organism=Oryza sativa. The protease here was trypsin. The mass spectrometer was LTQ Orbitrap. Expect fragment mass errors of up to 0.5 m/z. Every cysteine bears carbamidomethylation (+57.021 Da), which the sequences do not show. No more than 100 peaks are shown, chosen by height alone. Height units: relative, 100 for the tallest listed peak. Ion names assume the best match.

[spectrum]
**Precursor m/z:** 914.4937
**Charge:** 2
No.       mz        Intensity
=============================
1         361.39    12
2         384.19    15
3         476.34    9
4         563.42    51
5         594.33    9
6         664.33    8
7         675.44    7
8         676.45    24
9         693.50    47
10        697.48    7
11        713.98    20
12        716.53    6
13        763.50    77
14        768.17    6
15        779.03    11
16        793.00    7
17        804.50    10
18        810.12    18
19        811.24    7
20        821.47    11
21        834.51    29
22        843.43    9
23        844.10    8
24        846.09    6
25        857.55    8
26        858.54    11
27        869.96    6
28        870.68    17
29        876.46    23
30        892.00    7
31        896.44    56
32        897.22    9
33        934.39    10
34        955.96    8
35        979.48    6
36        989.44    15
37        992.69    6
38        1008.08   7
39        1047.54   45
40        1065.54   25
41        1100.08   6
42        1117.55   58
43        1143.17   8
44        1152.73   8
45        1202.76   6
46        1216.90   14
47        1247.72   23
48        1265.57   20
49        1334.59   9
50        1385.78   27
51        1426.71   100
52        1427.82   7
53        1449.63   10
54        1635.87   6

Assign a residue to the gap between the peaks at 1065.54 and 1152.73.
The residue mass of serine (S) is 87.03, which matches the gap of 87.19.

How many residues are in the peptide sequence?
It contains 18 residues.

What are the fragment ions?
y3 +GER: 361.39
y4 +D: 476.34
y5 +S: 563.42
y6 +L: 676.45
y7 +S: 763.50
y8 +L: 876.46
y9 +L: 989.44
y10 +Q: 1117.55
y11 +V: 1216.90
y13 +PL: 1426.71
y13^2+: 713.98
y15^2+ +GT: 793.00
y16^2+ +T: 843.43
b11: 1065.54
b12 +S: 1152.73
b13 +L: 1265.57
y8-18: 858.54
y16-18^2+: 834.51
y17-18^2+: 869.96
b5-18: 384.19
b7-18: 594.33
b8-18: 693.50
b9-18: 821.47
b10-18: 934.39
b11-18: 1047.54
b13-18: 1247.72
b14-18: 1334.59
b15-18: 1449.63
b17-18: 1635.87
y13 13C: 1427.82

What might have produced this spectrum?
AATGTPLVQLLSLSDGER
Match confidence: almost certain

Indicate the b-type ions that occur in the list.
b11, b12 and b13.

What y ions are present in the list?
y3, y4, y5, y6, y7, y8, y9, y10, y11, y13, y15 and y16.

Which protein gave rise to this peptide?
Probable DNA gyrase subunit A, chloroplastic/mitochondrial (GYRA, Q7XZF7), residues 658 to 675; the same sequence is also encoded elsewhere (other genes: 3).

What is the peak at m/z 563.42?
The ion y5 accounts for m/z 563.42: the last 5 residues (SDGER), charge 1+.